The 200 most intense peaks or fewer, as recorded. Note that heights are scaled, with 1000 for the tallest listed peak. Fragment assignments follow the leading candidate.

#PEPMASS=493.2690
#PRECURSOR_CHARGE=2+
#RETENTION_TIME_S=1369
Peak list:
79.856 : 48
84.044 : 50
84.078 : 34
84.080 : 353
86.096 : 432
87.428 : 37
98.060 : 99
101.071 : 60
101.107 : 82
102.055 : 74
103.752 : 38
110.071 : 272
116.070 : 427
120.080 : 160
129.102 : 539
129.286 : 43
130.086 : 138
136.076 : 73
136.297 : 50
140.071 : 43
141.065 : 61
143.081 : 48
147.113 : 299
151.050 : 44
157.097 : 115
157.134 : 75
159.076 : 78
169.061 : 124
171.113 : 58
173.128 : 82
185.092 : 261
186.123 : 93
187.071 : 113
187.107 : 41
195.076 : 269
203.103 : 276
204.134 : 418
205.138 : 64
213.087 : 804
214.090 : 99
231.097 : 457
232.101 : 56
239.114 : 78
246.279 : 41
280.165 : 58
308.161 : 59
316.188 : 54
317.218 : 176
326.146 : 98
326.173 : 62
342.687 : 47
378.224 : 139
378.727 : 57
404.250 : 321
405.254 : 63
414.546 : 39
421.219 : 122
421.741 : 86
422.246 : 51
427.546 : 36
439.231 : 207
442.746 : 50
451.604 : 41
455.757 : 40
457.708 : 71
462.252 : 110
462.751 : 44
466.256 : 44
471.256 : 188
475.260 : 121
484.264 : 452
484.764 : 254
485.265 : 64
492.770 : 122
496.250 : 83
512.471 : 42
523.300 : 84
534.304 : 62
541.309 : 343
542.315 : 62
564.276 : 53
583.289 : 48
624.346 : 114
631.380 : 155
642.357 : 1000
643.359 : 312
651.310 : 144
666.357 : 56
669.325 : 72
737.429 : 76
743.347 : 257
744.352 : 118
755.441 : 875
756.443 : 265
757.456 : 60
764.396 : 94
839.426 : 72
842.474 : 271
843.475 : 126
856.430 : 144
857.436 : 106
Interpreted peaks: 147.11 (y1), 204.13 (y2), 317.22 (y3), 404.25 (y4), 541.31 (y5), 642.36 (y6), 755.44 (y7), 378.22 (y7^2), 842.47 (y8), 421.74 (y8^2), 231.10 (b2), 669.33 (b6), 839.43 (b8), 129.10 (y1-H2O), 130.09 (y1-NH3), 186.12 (y2-H2O), 187.11 (y2-NH3), 523.30 (y5-H2O), 624.35 (y6-H2O), 737.43 (y7-H2O), 213.09 (b2-H2O), 326.17 (b3-H2O), 564.28 (b5-H2O), 651.31 (b6-H2O), 764.40 (b7-H2O), 116.07 (a1), 203.10 (a2), 316.19 (a3), 484.26 (precursor-H2O^2), 171.11 (int. IG), 239.11 (int. TH), 326.15 (int. THS), 439.23 (int. SITH), 84.08 (imm K-NH3), 86.10 (imm L/I), 101.11 (imm K), 110.07 (imm H), 205.14 (y2 iso1), 214.09 (b2-H2O iso1), 232.10 (b2 iso1), 378.73 (y7^2 iso1), 405.25 (y4 iso1), 422.25 (y8^2 iso1), 484.76 (precursor-H2O^2 iso1), 485.27 (precursor-H2O^2 iso2), 542.32 (y5 iso1), 643.36 (y6 iso1), 756.44 (y7 iso1), 843.48 (y8 iso1)
Best hit: [Acetyl]-TSITHSIGK (0.85) or none of these (0.15)
Calculated monoisotopic mass: 984.5240 Da | Error: -0.6 ppm | Share of listed intensity explained: 71% | Cleavages seen: 8 of 8 | Species: Prevotella intermedia | Neutral mass: 984.523 Da | Order taken from the database: none

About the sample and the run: The biological source of the sample is Prevotella intermedia ATCC 25611 = DSM 20706. Sample details: strain: ATCC 25611. The proteins had been digested by trypsin. Spectra from Orbitrap Fusion Lumos.